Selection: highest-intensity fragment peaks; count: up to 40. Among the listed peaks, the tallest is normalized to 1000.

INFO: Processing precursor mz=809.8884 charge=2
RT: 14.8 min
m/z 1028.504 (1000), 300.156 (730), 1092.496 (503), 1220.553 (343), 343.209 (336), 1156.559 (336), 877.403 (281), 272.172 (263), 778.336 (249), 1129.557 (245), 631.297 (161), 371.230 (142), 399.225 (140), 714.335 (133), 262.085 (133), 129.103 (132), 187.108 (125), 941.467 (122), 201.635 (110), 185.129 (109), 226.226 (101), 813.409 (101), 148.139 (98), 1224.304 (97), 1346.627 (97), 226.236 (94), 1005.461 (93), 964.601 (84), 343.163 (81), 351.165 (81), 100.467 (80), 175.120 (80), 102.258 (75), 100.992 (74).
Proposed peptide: LADVQSQVM[Oxidation]C[Carbamidomethyl]QPAR
Assignment confidence: 99%
Modified residues: oxidation on M9 and carbamidomethylation on C10
Chemical formula: C65H111N21O23S2
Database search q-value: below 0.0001
Measured neutral mass: 1617.762 Da
Residues whose order the peaks leave open: L1-A2, C10-Q11, P12-A13
Fragment matches:
ion	m/z
y1	175.120
y3	343.209
y5	631.297
y6	778.336
y7	877.403
y8	1005.461
y9	1092.496
y10	1220.553
b2	185.129
b3	300.156
b4	399.225
y6-CH4SO	714.335
y7-CH4SO	813.409
y8-CH4SO	941.467
y10-CH4SO	1156.559
a4	371.230
int(DVQ)	343.163

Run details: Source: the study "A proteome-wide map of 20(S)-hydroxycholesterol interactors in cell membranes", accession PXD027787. Organism of origin: Mus musculus. The sample was digested using trypsin. Fragmentation method: HCD.